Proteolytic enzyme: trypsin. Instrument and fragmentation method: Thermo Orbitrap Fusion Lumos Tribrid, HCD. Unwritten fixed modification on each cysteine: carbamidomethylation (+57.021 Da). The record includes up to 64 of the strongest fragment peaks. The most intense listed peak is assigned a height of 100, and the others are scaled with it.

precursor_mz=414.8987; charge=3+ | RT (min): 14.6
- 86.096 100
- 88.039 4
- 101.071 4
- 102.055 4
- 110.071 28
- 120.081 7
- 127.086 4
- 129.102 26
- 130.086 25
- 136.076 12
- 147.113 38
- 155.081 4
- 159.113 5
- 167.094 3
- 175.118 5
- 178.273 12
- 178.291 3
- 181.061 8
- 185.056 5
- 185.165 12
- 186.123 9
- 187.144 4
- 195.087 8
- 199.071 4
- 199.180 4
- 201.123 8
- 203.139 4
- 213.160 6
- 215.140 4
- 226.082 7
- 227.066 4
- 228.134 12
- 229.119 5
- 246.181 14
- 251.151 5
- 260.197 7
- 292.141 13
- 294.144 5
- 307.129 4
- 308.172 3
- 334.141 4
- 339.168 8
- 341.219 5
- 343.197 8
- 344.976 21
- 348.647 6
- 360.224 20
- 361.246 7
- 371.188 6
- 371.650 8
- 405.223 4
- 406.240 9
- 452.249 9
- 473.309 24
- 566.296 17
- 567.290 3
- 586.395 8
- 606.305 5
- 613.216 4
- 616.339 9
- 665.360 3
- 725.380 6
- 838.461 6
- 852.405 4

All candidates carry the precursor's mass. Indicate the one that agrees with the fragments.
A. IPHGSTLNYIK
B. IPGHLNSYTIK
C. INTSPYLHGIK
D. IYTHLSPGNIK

B, IPGHLNSYTIK.

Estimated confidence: 0.99
Ions assigned: 147.113 -> y1; 260.197 -> y2; 361.246 -> y3; 725.380 -> y6; 838.461 -> y7; 405.223 -> b4; 129.102 -> y1-H2O; 130.086 -> y1-NH3; 308.172 -> b6-NH3++; 292.141 -> internal PGH; 86.096 -> immonium L/I; 110.071 -> immonium H; 136.076 -> immonium Y